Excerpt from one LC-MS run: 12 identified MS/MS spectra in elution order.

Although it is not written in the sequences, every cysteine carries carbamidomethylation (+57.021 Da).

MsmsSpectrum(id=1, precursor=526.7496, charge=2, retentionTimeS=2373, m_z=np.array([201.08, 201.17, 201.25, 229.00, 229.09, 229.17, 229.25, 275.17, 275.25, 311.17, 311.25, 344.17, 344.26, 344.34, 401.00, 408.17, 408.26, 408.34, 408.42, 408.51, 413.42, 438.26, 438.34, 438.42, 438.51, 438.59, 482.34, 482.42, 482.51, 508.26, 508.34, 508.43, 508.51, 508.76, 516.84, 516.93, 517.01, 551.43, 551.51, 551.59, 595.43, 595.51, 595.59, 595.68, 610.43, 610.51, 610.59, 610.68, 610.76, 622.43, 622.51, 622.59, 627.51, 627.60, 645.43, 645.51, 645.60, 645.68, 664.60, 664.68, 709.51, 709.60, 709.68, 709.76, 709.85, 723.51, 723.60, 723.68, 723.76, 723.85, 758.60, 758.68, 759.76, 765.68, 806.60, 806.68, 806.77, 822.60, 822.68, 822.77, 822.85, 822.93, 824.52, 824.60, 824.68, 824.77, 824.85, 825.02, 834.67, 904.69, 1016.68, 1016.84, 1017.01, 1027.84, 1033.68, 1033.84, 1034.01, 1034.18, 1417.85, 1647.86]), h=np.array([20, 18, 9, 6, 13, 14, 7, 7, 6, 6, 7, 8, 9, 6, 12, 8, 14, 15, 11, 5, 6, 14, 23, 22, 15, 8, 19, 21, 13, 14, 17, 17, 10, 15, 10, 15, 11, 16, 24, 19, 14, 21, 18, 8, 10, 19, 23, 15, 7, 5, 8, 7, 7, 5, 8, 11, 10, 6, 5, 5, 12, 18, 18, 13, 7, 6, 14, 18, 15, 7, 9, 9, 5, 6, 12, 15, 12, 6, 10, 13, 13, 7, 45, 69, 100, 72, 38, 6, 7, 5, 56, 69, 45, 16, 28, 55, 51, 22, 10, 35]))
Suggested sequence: DIDSTLNM[+15.9949]K
Probability correct: 90%
Assigned peaks:
y3 +NM[+15.9949]K: 408.34
y5 +TL: 622.51
y6 +S: 709.60
y7 +D: 824.68
b2 +DI: 229.17
b3 +D: 344.26
b6 +STL: 645.51
y7-H2O: 806.68
b4-H2O: 413.42
b6-H2O: 627.51
a2: 201.17

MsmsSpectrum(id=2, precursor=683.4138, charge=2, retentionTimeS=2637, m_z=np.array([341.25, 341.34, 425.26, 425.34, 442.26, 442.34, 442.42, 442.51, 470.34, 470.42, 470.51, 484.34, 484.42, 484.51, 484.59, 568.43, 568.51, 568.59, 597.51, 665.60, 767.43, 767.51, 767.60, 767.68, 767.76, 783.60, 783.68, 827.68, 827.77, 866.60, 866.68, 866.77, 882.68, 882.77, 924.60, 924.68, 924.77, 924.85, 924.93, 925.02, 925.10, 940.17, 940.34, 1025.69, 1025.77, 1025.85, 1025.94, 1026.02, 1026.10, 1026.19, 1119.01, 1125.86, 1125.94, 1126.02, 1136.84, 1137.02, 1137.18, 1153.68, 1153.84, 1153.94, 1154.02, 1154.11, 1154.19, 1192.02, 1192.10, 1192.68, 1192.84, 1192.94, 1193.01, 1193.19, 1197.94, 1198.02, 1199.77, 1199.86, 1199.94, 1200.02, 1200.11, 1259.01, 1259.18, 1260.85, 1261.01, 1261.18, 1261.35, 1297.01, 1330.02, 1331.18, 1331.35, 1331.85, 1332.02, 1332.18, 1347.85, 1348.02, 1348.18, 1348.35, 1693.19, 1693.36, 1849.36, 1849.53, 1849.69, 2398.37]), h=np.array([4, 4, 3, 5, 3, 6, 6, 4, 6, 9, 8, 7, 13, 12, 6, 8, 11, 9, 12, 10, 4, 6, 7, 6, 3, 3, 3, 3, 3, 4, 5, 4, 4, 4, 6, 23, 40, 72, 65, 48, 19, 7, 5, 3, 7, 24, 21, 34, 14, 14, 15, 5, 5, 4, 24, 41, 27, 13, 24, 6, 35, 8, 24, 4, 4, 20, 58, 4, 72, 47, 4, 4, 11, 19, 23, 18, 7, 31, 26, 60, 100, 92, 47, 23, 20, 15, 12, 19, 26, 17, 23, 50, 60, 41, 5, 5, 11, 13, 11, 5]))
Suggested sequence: VIQTPTNKPVIR
Probability correct: 90%
Assigned peaks:
y4: 484.42
y7 +TNK: 827.68
y8 +P: 924.85
y9 +T: 1026.02
y10 +Q: 1154.02
b3 +VIQ: 341.34
b4 +T: 442.42
b8: 882.77
b11 +PVI: 1192.02
y10-NH3: 1136.84
y10-H2O++: 568.59
b4-NH3: 425.34

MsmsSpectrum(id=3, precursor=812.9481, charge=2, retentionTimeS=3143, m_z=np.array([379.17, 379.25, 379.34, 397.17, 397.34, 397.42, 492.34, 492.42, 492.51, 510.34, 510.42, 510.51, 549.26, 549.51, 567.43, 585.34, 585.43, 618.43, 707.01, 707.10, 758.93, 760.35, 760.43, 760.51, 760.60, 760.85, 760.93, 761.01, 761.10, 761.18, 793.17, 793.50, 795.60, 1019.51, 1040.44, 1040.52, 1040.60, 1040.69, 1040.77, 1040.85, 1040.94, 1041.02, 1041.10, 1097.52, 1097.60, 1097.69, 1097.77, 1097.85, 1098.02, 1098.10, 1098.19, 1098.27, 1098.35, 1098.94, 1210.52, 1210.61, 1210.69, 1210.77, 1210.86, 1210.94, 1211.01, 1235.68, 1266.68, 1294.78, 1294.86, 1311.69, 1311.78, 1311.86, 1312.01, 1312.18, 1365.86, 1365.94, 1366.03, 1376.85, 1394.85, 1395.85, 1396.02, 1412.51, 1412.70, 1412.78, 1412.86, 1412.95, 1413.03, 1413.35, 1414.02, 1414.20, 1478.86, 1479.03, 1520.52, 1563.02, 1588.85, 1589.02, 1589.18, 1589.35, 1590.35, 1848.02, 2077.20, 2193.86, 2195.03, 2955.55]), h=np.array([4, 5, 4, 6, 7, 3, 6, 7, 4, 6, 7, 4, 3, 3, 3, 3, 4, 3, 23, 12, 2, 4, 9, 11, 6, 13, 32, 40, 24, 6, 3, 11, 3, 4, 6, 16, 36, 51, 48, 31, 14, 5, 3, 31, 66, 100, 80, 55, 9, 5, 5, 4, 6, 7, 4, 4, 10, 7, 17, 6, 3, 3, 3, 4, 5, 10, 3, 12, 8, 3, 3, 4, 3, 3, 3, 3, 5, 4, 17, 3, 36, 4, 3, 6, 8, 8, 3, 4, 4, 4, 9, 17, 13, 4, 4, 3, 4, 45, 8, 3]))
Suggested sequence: VITTIGPSTHSAEAIK
Probability correct: 90%
Assigned peaks:
y6: 618.43
y10: 1040.69
y11 +G: 1097.69
y11++: 549.51
y12 +I: 1210.86
y13 +T: 1311.86
y14 +T: 1412.86
y14++: 707.01
b6: 585.43
b14: 1365.94
b15 +I: 1479.03
y14-H2O: 1394.85
b4-H2O: 397.34
b5-H2O: 510.42
b6-H2O: 567.43

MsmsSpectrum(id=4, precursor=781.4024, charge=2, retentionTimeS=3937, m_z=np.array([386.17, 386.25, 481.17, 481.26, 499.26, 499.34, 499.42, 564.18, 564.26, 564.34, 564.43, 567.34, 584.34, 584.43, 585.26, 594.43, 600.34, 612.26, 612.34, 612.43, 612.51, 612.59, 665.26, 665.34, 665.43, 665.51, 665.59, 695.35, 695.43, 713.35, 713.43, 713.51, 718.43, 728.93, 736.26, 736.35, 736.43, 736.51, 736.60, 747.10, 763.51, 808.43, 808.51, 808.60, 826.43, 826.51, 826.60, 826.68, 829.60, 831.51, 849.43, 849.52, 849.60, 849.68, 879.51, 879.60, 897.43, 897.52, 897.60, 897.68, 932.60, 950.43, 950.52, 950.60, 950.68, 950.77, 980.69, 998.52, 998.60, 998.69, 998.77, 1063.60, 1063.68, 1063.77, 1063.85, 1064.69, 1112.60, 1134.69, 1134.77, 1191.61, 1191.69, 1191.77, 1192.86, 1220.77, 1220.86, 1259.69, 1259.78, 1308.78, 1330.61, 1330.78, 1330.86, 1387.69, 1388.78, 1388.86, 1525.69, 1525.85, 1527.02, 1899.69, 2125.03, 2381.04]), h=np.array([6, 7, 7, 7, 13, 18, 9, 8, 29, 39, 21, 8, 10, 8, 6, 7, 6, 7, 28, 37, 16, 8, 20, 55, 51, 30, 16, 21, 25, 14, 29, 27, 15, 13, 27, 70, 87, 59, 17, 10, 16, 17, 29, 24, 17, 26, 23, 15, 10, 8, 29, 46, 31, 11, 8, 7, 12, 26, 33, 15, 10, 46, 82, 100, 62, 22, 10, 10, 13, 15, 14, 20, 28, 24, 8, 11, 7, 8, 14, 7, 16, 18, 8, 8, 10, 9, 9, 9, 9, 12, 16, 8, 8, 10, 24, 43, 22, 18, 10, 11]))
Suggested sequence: AGEIGAITLATNM[+15.9949]AGR
Probability correct: 99%
Assigned peaks:
y5: 564.34
y6 +T: 665.34
y7 +A: 736.43
y8 +L: 849.52
y9 +T: 950.60
y10 +I: 1063.68
y11 +A: 1134.77
y12 +G: 1191.77
b6: 499.34
b7 +I: 612.43
b8 +T: 713.43
b9 +L: 826.51
b10 +A: 897.60
b11 +T: 998.69
b12 +N: 1112.60
b13 +M[+15.9949]: 1259.78
b14 +A: 1330.86
b15 +G: 1387.69
y7-H2O: 718.43
y8-H2O: 831.51
y9-H2O: 932.60
b6-H2O: 481.26
b7-H2O: 594.43
b8-H2O: 695.43
b9-H2O: 808.51
b10-H2O: 879.51
b11-H2O: 980.69
a7: 584.34
y12 isotope: 1192.86
b15 isotope: 1388.78

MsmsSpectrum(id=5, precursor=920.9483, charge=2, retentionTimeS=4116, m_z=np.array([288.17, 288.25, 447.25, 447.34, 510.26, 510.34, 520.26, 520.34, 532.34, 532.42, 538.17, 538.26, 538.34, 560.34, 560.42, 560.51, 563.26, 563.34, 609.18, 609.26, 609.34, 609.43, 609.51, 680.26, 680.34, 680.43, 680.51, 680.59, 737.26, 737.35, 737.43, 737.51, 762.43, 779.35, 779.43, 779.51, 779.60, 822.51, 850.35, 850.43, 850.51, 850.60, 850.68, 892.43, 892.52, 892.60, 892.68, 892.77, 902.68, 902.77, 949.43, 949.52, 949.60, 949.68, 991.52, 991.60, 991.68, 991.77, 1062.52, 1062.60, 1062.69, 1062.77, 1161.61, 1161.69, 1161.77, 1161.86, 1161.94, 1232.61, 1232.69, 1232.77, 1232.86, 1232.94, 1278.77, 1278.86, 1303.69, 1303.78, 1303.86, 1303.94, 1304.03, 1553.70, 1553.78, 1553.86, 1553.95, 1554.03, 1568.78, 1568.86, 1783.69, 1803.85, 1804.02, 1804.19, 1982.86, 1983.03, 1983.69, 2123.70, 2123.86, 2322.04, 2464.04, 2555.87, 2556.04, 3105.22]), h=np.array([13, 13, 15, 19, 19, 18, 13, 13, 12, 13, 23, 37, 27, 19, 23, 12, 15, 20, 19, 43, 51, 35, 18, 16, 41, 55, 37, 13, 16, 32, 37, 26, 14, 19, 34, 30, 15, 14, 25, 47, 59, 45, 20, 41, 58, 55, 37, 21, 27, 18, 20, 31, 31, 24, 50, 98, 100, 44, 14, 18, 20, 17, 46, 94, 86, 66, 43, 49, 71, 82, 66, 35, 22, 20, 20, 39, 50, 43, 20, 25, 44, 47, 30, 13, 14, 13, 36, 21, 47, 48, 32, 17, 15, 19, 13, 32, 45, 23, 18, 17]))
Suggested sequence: [-17.0265]-QTSTHAAGIVLTDCDLR
Probability correct: 90%
Assigned peaks:
y2 +LR: 288.25
y4 +CD: 563.34
y6 +TD: 779.43
y7 +L: 892.52
y8 +V: 991.68
y10 +GI: 1161.69
y11 +A: 1232.77
y12 +A: 1303.86
b5: 538.26
b6 +A: 609.34
b7 +A: 680.43
b8 +G: 737.43
b9 +I: 850.51
b10 +V: 949.52
b11 +L: 1062.69
b13 +TD: 1278.77
b15 +CD: 1553.86
b5-H2O: 520.34
a5: 510.26
a9: 822.51
y6-NH3 or y14-H2O++: 762.43

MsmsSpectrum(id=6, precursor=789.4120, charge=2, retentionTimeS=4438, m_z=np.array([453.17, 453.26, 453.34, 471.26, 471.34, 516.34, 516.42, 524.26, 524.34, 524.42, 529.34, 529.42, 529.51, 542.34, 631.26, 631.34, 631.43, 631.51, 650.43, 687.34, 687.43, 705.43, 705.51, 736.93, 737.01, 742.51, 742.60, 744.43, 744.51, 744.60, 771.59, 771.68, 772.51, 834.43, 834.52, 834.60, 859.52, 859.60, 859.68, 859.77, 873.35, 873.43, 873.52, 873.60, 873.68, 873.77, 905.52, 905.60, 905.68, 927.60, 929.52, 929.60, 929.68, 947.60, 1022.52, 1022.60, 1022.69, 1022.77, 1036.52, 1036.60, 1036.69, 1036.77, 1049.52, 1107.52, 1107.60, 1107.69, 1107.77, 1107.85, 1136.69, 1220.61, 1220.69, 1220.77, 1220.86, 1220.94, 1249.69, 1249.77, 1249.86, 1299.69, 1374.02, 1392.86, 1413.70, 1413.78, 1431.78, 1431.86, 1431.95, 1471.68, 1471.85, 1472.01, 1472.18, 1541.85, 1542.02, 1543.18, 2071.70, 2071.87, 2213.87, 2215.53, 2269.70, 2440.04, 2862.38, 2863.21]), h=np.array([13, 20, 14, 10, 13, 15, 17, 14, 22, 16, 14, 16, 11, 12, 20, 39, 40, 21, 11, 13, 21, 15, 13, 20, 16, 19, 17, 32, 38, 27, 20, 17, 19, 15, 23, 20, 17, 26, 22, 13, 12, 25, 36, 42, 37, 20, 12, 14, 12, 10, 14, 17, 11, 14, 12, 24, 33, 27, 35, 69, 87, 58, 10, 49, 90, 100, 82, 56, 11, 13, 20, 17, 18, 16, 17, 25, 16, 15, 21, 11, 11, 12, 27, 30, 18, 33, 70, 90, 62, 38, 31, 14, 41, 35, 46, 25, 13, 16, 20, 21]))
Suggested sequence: GQATIAYEIDQQIK
Probability correct: 90%
Assigned peaks:
y4: 516.42
y5 +D: 631.43
y6 +I: 744.51
y7 +E: 873.60
y8 +Y: 1036.69
y9 +A: 1107.69
y10 +I: 1220.69
y12 +AT: 1392.86
b5: 471.34
b6 +A: 542.34
b7 +Y: 705.43
b8 +E: 834.52
b9 +I: 947.60
b13: 1431.86
b5-H2O: 453.26
b6-H2O: 524.34
b7-H2O: 687.43
b9-H2O: 929.60
b13-H2O: 1413.78

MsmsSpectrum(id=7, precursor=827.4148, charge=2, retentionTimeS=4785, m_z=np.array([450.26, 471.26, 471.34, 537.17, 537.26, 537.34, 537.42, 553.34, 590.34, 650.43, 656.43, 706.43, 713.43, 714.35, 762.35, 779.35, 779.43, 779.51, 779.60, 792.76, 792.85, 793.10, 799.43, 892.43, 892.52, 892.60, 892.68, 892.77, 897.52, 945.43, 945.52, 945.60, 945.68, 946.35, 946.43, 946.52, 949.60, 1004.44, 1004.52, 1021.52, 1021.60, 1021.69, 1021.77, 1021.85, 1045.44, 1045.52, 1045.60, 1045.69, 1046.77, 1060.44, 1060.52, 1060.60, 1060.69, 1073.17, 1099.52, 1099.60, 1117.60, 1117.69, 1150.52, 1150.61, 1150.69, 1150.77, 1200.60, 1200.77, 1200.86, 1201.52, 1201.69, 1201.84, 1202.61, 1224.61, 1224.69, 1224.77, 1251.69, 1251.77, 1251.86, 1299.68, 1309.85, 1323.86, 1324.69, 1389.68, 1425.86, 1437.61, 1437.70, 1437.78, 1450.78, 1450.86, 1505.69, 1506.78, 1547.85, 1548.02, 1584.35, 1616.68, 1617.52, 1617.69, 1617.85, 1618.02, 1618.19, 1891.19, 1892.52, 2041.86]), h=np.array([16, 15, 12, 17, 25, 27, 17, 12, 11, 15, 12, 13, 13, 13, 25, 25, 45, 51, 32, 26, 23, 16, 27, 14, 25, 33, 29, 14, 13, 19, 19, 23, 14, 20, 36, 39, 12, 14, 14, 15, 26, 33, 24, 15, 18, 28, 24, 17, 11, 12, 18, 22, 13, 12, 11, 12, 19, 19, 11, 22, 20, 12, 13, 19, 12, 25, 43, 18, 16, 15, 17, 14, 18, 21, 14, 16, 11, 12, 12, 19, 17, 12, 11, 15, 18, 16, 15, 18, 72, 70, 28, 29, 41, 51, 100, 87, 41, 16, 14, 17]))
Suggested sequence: IDSSTEEIEISFVGK
Probability correct: 90%
Assigned peaks:
y4: 450.26
y5 +S: 537.34
y6 +I: 650.43
y7 +E: 779.51
y8 +I: 892.60
y9 +E: 1021.69
y10 +E: 1150.61
y11 +T: 1251.77
y13 +SS: 1425.86
y13++: 713.43
b7: 762.35
b9 +IE: 1004.52
b10 +I: 1117.69
b13 +SFV: 1450.78
b10-H2O: 1099.60

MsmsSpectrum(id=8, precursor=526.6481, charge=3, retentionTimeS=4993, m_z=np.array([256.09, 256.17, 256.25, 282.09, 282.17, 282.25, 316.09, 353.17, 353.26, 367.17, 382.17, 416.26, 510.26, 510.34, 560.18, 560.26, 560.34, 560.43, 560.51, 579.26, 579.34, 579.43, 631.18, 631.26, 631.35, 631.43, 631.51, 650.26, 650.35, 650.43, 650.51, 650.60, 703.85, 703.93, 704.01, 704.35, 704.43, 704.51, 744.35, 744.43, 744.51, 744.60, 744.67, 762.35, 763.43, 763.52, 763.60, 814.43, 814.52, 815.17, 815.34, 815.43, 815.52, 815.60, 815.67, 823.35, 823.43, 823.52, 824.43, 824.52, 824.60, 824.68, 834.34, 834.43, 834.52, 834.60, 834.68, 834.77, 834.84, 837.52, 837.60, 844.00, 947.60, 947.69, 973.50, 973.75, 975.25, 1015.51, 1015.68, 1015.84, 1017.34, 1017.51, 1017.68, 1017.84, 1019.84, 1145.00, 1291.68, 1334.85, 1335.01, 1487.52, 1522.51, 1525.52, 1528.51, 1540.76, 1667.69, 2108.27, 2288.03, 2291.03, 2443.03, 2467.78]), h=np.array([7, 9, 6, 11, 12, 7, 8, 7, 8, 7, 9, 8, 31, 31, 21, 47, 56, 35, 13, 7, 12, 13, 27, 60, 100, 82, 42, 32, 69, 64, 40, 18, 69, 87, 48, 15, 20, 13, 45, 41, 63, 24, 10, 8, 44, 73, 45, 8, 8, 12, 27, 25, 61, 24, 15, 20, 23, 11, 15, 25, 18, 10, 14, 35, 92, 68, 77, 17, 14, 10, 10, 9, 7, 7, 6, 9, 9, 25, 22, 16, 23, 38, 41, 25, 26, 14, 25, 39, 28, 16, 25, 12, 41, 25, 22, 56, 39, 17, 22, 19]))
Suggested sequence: [-17.0265]-QRVVIAIALACRPK
Probability correct: 99%
Assigned peaks:
y4: 560.34
y5 +A: 631.35
y5++: 316.09
y6 +L: 744.51
y7 +A: 815.52
b3 +[-17.0265]-QRV: 367.17
b5 +VI: 579.43
b6 +A: 650.35
b7 +I: 763.52
b8 +A: 834.52
b9 +L: 947.60
b10++ +A: 510.26
b12 +CR: 1334.85
b7++ or y3-H2O: 382.17

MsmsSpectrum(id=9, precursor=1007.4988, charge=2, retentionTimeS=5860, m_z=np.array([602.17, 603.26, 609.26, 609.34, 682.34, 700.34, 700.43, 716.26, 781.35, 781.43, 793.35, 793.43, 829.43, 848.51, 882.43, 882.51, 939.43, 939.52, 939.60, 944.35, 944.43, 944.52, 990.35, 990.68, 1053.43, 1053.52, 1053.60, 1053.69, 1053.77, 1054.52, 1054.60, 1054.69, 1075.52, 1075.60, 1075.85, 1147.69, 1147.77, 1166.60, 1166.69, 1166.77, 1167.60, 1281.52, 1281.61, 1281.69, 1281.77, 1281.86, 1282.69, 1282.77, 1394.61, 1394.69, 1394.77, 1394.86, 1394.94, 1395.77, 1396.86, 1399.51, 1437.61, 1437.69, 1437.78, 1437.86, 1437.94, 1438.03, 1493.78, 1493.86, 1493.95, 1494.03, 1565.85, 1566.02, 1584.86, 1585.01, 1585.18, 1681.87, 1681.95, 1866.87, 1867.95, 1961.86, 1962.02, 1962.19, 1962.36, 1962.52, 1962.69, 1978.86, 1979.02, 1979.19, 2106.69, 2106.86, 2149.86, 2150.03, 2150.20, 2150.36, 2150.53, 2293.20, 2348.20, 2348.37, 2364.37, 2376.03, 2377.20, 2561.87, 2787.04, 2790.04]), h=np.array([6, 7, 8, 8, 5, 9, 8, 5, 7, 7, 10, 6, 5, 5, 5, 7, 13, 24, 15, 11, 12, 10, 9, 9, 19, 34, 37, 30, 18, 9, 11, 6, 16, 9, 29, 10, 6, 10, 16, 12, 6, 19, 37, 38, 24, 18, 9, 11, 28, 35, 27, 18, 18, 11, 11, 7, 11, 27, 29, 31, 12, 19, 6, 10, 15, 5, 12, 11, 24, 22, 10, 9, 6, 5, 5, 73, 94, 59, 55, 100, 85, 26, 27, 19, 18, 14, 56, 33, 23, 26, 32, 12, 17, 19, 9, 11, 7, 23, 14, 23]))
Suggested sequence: ENNYVLDINGTTAYLWK
Probability correct: 90%
Assigned peaks:
y4: 609.34
y6 +TA: 781.43
y7 +T: 882.51
y8 +G: 939.52
y9 +N: 1053.60
y10 +I: 1166.69
y11 +D: 1281.69
y12 +L: 1394.69
y13 +V: 1493.95
y14++ +Y: 829.43
b7: 848.51
b9 +IN: 1075.52
b15: 1681.87
y16-H2O: 1866.87
b5-H2O: 602.17
b5-NH3: 603.26
b6-NH3: 716.26
b8-NH3: 944.43

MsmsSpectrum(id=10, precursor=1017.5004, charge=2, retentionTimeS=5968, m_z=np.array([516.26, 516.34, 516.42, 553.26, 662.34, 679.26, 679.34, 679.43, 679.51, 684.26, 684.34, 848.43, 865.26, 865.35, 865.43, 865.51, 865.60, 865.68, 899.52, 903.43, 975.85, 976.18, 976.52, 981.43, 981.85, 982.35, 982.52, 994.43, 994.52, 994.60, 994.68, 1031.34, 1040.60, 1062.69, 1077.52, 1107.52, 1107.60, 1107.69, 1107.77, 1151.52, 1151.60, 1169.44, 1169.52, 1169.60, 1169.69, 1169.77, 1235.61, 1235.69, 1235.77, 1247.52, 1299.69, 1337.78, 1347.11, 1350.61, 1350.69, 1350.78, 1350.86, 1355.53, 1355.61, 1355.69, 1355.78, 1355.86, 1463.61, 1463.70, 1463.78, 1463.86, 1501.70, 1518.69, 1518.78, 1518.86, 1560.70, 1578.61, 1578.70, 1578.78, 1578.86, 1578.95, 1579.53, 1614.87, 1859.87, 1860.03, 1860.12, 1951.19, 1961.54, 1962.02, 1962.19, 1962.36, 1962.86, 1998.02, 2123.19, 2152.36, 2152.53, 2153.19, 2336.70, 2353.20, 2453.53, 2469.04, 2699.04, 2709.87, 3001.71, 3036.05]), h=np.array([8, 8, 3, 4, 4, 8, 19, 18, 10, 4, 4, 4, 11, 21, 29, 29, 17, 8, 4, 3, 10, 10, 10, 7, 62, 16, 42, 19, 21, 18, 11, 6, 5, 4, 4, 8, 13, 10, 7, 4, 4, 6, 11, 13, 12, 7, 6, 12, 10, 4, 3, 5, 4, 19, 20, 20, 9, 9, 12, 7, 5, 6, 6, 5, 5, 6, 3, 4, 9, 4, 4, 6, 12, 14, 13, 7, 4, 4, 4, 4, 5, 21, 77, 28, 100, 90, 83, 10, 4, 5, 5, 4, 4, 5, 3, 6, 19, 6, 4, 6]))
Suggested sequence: EVNIDIDQLEWYNNLR
Probability correct: 90%
Assigned peaks:
y4: 516.26
y5 +Y: 679.34
y6 +W: 865.43
y7 +E: 994.52
y8 +L: 1107.60
y9 +Q: 1235.69
y10 +D: 1350.69
y11 +I: 1463.86
y12 +D: 1578.78
y14++ +NI: 903.43
b6: 684.26
b9 +DQL: 1040.60
b10 +E: 1169.60
b11 +W: 1355.61
b12 +Y: 1518.78
b15 +NNL: 1860.12
y5-NH3: 662.34
y6-NH3: 848.43
y7-H2O: 976.52
y12-H2O: 1560.70
b5-H2O: 553.26
b10-H2O: 1151.52
b11-H2O: 1337.78
b12-NH3: 1501.70
b13-H2O: 1614.87
a8: 899.52

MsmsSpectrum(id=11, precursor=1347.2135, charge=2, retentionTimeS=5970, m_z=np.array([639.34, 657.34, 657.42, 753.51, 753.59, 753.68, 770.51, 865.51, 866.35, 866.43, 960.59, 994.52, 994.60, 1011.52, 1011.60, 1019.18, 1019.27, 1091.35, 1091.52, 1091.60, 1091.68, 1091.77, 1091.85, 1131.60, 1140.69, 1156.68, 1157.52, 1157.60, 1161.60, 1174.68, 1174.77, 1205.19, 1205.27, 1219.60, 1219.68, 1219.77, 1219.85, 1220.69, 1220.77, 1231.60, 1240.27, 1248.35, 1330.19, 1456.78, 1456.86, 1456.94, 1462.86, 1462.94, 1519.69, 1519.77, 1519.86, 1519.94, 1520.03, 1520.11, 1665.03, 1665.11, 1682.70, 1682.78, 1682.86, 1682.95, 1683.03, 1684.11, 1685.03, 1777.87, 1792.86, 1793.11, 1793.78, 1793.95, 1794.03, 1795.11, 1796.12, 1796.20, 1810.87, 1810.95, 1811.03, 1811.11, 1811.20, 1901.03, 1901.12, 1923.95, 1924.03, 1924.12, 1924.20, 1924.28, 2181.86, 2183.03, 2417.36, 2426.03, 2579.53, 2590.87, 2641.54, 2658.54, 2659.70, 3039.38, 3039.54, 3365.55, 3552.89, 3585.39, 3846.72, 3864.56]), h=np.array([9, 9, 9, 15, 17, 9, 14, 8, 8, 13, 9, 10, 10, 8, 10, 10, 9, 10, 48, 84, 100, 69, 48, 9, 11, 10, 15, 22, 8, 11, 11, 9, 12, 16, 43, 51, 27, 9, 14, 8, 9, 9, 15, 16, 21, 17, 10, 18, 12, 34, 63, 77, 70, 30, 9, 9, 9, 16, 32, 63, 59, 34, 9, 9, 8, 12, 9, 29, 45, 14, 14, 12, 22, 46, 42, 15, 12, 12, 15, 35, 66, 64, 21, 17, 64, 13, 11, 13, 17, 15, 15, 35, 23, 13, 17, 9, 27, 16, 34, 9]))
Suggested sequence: NTAEQIIIQYGGSVKPSNIQEYLK
Probability correct: 90%
Assigned peaks:
y9: 1091.68
y10 +K: 1219.77
y13 +GSV: 1462.94
y14 +G: 1519.94
y15 +Y: 1682.95
y16 +Q: 1810.95
y17 +I: 1924.03
y18++ +I: 1019.18
y23: 2579.53
b6: 657.42
b7 +I: 770.51
b9 +IQ: 1011.60
b10 +Y: 1174.68
b11 +G: 1231.60
b18: 1901.12
y15-H2O: 1665.03
y16-H2O: 1793.11
y16-NH3: 1794.03
b6-H2O: 639.34
b7-NH3: 753.59
b8-H2O: 865.51
b8-NH3: 866.43
b10-H2O: 1156.68
b10-NH3: 1157.60
b14-H2O: 1456.86
b22-NH3: 2417.36
y8 or b9-NH3: 994.52
y16-NH3 isotope: 1795.11

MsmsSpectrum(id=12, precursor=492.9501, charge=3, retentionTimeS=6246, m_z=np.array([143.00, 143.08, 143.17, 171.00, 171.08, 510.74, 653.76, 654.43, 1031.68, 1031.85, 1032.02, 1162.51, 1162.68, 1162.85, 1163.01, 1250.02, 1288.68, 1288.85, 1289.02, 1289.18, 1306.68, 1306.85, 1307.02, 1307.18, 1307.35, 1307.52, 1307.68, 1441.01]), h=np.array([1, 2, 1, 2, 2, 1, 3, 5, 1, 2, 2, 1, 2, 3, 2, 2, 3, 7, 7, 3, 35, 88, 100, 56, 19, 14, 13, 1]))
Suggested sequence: GIGSMGAIINRIFK
Probability correct: 90%
Assigned peaks:
y9: 1031.85
y10 +M: 1162.85
y11 +S: 1250.02
y12 +G: 1307.02
b2 +GI: 171.08
y12-H2O: 1289.02

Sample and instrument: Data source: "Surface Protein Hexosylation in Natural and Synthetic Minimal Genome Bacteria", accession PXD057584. The study covers Mycoplasmoides genitalium G37 and Mycoplasma mycoides subsp. capri str. GM12. Conditions of this sample: strain: JCVI-Syn3A; material: membrane-enriched cell fraction; genotype: synthetic minimal genome; medium: SP4 medium with 3 mg/mL maltose; time: stationary phase; extract: trypsin/Lys-C digest, C18 cleanup. Proteolysis was carried out with trypsin. MS/MS acquired on LTQ Orbitrap Velos Pro. MS2 resolution: low (0.5 m/z tolerance).